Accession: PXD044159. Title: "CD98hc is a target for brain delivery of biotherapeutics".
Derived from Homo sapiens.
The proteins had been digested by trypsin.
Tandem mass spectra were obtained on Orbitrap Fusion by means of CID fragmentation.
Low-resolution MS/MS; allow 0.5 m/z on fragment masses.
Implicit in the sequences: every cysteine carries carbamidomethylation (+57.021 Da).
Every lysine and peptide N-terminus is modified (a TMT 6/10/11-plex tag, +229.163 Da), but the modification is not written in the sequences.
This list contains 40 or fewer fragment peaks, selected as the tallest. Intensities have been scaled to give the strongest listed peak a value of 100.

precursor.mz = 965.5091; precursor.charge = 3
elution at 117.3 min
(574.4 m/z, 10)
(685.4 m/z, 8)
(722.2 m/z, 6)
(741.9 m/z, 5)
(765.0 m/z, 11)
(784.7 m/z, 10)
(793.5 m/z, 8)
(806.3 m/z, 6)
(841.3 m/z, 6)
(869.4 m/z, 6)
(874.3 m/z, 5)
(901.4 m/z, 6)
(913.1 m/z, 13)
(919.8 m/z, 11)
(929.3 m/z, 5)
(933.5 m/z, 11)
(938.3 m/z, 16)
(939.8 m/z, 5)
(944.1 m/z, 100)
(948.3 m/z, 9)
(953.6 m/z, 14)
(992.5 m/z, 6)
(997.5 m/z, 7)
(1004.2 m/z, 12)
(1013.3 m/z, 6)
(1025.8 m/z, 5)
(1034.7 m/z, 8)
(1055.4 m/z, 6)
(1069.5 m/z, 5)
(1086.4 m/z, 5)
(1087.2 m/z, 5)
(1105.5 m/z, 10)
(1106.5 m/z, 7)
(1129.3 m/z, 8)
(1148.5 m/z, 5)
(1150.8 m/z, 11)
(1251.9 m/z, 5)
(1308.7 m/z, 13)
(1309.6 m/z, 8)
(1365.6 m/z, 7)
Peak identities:
- 722.2: y4
- 741.9: b11(2+)
- 869.4: y5
- 913.1: b14(2+)
- 992.5: b7
- 1004.2: b16-18(2+)
- 1013.3: b16(2+)
- 1069.5: y7
- 1150.8: b18(2+)
Possible peptides:
#1 AVTGYRDPYTEQTISLFQAM[+15.9949]K isolated at M+1 (prob. 0.60)